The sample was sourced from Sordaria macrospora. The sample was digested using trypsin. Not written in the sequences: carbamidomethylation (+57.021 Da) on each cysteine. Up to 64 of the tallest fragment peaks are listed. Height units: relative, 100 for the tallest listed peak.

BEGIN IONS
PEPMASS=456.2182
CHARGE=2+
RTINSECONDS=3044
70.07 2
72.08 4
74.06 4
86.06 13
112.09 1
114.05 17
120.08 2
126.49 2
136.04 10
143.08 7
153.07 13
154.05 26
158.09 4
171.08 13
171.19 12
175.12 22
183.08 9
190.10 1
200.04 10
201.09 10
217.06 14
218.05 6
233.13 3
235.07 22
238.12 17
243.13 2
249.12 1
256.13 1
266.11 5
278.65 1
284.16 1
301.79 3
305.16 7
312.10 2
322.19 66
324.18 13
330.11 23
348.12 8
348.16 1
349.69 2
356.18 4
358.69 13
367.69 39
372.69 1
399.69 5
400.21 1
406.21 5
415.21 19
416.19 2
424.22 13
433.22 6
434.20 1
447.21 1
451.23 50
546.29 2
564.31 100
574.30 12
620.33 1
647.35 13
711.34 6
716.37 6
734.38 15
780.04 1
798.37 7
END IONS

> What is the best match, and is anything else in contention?
(+42.01)-ASM(+15.99)LEFR
Posterior probability: 99%

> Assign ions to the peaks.
| m/z | ion |
|---|---|
| 86.06 | a1 |
| 112.09 | imm R-NH3 |
| 114.05 | b1 |
| 120.08 | imm F |
| 158.09 | y1-NH3 |
| 175.12 | y1 |
| 183.08 | b2-H2O |
| 201.09 | b2 |
| 217.06 | SM(+15.99)-H2O internal |
| 235.07 | SM(+15.99) internal |
| 243.13 | LE internal |
| 305.16 | y2-NH3 |
| 322.19 | y2 |
| 324.18 | y5-CH4SO++ |
| 330.11 | b3-H2O |
| 348.12 | b3 |
| 356.18 | y5++ |
| 367.69 | y6-CH4SO++ |
| 399.69 | y6++ |
| 424.22 | precursor-CH4SO++ |
| 433.22 | y3-H2O |
| 434.20 | y3-NH3 |
| 447.21 | precursor-H2O++ |
| 451.23 | y3 |
| 546.29 | y4-H2O |
| 564.31 | y4 |
| 647.35 | y5-CH4SO |
| 711.34 | y5 |
| 734.38 | y6-CH4SO |
| 798.37 | y6 |

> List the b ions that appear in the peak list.
b1, b2 and b3.